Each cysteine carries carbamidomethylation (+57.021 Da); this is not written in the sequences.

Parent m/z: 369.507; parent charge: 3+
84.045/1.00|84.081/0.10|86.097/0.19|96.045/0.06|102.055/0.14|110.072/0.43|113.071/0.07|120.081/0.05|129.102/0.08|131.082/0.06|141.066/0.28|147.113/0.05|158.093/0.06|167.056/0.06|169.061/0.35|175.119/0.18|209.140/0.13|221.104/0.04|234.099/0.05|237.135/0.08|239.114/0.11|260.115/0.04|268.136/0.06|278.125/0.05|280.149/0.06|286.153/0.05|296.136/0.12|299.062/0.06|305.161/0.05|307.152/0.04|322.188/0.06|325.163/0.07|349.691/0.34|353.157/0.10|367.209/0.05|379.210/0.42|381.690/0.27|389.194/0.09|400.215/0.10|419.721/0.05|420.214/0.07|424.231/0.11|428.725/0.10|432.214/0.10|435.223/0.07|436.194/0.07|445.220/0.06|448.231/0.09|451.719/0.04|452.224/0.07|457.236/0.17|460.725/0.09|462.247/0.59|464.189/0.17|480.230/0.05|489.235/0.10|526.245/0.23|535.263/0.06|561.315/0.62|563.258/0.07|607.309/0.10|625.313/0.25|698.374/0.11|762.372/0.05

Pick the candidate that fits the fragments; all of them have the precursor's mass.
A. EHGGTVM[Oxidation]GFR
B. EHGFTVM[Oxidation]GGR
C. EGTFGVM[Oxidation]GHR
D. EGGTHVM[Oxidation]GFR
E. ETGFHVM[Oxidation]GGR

Chosen: D (EGGTHVM[Oxidation]GFR).

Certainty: 99%
Identified fragments:
- 175.119: y1
- 322.188: y2
- 379.210: y3
- 526.245: y4
- 625.313: y5
- 762.372: y6
- 381.690: y6++
- 432.214: y7++
- 460.725: y8++
- 489.235: y9++
- 158.093: y1-NH3
- 305.161: y2-NH3
- 462.247: y4-CH4SO
- 561.315: y5-CH4SO
- 698.374: y6-CH4SO
- 349.691: y6-CH4SO++
- 400.215: y7-CH4SO++
- 428.725: y8-CH4SO++
- 451.719: y8-H2O++
- 457.236: y9-CH4SO++
- 480.230: y9-H2O++
- 169.061: b2-H2O
- 464.189: b5-H2O
- 563.258: b6-H2O
- 102.055: a1
- 278.125: GTH-H2O internal
- 296.136: GTH internal
- 353.157: GGTH internal
- 84.045: immonium E-H2O
- 110.072: immonium H
- 120.081: immonium F